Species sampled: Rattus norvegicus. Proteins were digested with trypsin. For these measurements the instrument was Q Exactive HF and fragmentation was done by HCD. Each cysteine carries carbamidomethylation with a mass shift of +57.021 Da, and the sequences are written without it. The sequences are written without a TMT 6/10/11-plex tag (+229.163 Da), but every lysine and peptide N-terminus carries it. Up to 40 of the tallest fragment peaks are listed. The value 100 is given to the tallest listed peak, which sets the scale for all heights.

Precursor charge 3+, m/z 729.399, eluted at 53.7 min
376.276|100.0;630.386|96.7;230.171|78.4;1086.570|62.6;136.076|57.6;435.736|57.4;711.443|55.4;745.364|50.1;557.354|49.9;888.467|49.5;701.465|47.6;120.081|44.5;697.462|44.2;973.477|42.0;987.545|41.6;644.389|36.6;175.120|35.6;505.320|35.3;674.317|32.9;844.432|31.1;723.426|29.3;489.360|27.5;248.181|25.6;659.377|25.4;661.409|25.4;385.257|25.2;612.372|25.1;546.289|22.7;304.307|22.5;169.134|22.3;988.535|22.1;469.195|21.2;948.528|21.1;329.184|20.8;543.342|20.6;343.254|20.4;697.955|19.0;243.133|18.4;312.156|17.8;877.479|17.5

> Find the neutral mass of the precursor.
Multiplying (m/z − 1.00728) by 3 gives a neutral mass of 2185.175 Da.

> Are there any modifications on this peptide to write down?
Yes, list oxidation on M6.

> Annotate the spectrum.
175.120 [y1] | 385.257 [y3] | 674.317 [y5] | 745.364 [y6] | 844.432 [y7] | 973.477 [y8] | 1086.570 [y9] | 557.354 [b3] | 888.467 [b6] | 987.545 [b7] | 723.426 [b5-H2O] | 230.171 [tag ion]

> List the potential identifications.
VLDPSM(ox)VILEVACEPIR
Estimated confidence: 0.98
Lower-ranked matches: none close